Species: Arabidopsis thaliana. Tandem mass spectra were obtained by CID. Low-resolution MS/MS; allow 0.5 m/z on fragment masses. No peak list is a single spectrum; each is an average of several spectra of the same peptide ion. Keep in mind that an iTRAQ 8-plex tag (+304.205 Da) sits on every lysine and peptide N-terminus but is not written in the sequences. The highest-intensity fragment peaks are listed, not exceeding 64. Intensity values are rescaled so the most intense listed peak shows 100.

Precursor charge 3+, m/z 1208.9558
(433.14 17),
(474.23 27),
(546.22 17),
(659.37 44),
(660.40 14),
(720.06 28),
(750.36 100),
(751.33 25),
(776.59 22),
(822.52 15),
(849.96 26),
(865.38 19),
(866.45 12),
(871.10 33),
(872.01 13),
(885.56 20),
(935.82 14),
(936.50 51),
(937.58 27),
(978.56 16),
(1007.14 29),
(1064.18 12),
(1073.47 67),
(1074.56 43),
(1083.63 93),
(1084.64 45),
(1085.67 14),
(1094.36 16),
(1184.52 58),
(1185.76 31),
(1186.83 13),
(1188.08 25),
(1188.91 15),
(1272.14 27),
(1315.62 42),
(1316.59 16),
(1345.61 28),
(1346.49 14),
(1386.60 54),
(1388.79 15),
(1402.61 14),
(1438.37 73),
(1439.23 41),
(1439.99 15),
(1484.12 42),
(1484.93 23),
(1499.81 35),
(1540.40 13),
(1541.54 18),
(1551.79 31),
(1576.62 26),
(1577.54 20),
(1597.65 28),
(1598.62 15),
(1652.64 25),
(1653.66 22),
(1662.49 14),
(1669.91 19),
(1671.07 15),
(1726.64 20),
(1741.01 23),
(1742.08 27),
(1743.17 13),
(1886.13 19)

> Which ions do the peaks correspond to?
{"y4": 474.23, "y6 +FE": 750.36, "y7 +D": 865.38, "y9 +HA": 1073.47, "y11 +IE": 1315.62, "y12 +A": 1386.60, "y13 +L": 1499.81, "y15 +GI": 1669.91, "y16 +A": 1741.01, "y16^2": 871.10, "y20^2": 1094.36, "y25^2": 1402.61, "y26^2 +Y": 1484.12, "y27^2 +I": 1540.40, "b2 +QL": 546.22, "b3 +I": 659.37, "b4 +Y": 822.52, "b6 +NF": 1083.63, "b9^2 +PEE": 720.06, "b10 +L": 1551.79, "b10^2": 776.59, "b11^2 +F": 849.96, "b12^2 +A": 885.56, "b14^2 +DA": 978.56, "b15^2 +G": 1007.14, "b23^2": 1438.37, "b25^2 +FE": 1576.62, "y10-H2O": 1184.52, "y7^2 or b1": 433.14, "b5 or y8": 936.50, "y24^2 or b21^2": 1345.61, "b3 isotope": 660.40, "y6 isotope": 751.33, "y7 isotope": 866.45, "y9 isotope": 1074.56, "b6 isotope": 1084.64, "y11 isotope": 1316.59, "y15 isotope": 1671.07, "y16 isotope": 1742.08}

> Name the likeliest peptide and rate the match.
1. QLIYNFPEELFADAGILAIEHADFEGIER - 99%

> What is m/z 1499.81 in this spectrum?
What appears at m/z 1499.81 is y13, namely the last 13 residues (LAIEHADFEGIER), charge 1+.

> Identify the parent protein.
T-complex protein 1 subunit beta (CCT2, Q940P8), residues 289 to 317.

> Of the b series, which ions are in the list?
b2, b3, b4, b6, b9, b10, b11, b12, b14, b15, b23 and b25.

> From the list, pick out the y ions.
y4, y6, y7, y9, y11, y12, y13, y15, y16, y20, y25, y26 and y27.